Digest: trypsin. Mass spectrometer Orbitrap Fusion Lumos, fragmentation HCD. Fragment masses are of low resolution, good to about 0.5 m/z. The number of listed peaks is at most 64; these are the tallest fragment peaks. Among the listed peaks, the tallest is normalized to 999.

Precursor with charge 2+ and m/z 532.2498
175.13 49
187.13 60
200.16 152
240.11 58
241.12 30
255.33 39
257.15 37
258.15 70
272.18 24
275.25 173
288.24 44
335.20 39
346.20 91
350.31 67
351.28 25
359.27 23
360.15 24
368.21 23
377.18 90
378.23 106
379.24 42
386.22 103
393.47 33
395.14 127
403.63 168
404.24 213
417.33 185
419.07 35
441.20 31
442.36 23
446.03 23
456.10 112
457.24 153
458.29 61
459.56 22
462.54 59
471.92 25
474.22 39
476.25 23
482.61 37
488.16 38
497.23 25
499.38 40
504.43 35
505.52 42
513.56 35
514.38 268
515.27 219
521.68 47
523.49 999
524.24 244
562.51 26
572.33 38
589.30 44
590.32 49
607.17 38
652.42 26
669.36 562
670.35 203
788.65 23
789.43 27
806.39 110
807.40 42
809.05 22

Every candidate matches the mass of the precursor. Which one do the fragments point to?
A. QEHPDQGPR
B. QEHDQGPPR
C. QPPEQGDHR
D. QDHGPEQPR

Candidate A.

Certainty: 99%
Fragment annotation: 175.13 = y1, 240.11 = b2-H2O, 258.15 = b2, 272.18 = y2, 377.18 = b3-H2O, 378.23 = b3-NH3, 395.14 = b3, 403.63 = y7²⁺, 457.24 = y4, 458.29 = y4 M+1, 474.22 = b4-H2O, 523.49 = prec-H2O²⁺, 572.33 = y5, 589.30 = b5-H2O, 607.17 = b5, 669.36 = y6, 670.35 = y6 M+1, 806.39 = y7, 807.40 = y7 M+1